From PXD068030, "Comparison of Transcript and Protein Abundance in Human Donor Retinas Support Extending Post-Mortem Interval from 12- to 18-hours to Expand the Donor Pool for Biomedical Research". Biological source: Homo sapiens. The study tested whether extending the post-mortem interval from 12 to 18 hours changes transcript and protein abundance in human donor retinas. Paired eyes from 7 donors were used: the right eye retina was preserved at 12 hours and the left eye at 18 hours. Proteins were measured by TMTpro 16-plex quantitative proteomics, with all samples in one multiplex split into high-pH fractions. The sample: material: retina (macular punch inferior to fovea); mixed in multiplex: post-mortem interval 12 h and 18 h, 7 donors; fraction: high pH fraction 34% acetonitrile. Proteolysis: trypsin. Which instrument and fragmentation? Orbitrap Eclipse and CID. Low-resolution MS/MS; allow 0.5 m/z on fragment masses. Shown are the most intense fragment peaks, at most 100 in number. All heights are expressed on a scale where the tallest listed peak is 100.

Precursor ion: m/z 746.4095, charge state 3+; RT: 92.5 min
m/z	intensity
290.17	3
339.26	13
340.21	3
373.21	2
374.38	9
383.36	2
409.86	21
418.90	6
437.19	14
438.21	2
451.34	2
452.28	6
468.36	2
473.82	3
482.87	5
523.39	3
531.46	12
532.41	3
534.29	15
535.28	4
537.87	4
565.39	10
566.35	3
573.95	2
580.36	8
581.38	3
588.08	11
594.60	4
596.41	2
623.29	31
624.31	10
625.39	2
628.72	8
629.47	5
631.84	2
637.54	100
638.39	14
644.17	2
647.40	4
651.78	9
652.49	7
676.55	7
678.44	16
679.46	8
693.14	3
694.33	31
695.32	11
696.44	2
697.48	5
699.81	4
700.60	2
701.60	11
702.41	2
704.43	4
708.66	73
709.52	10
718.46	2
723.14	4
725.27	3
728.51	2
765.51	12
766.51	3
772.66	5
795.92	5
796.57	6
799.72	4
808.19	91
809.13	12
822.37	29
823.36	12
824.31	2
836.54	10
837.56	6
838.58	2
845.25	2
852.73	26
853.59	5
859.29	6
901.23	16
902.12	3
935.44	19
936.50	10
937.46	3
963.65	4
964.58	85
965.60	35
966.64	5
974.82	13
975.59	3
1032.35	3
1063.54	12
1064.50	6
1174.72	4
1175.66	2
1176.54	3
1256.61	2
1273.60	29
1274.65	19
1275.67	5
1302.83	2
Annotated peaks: {"637.54": "y10²⁺", "808.19": "b12²⁺", "964.58": "b6", "708.66": "b10²⁺", "965.60": "b6 iso1", "623.29": "y4", "694.33": "y5", "1273.60": "y10", "822.37": "y6", "935.44": "y7", "1274.65": "y10 iso1", "901.23": "b13²⁺", "678.44": "b3", "437.19": "y3", "974.82": "b14²⁺", "531.46": "b7²⁺", "823.36": "y6 iso1", "1063.54": "y8", "765.51": "b4", "701.60": "y11²⁺", "588.08": "b8²⁺", "695.32": "y5 iso1", "936.50": "y7 iso1", "836.54": "b5", "565.39": "b2", "624.31": "y4 iso1", "651.78": "b9²⁺", "679.46": "b3 iso1", "452.28": "b1", "837.56": "b5 iso1", "1064.50": "y8 iso1", "1174.72": "b8", "290.17": "y2", "766.51": "b4 iso1", "1176.54": "y9", "566.35": "b2 iso1", "438.21": "y3 iso1", "1302.83": "b9", "1175.66": "b8 iso1"}
Suggested sequence: [TMTpro]-FLLSAQPLQLQAWM[Oxidation]DR
Probability correct: 99%
Molecular formula: C96[13C]7H162N24[15N]2O27S | Calculated monoisotopic mass: 2236.1999 Da | Mass error: +3.0 ppm | Share of listed intensity explained: 71% | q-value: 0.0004 | Protein: Arrestin-C (ARR3, P36575) | Location: 187-202 | Taxon: Homo sapiens | Precursor neutral mass: 2236.207 Da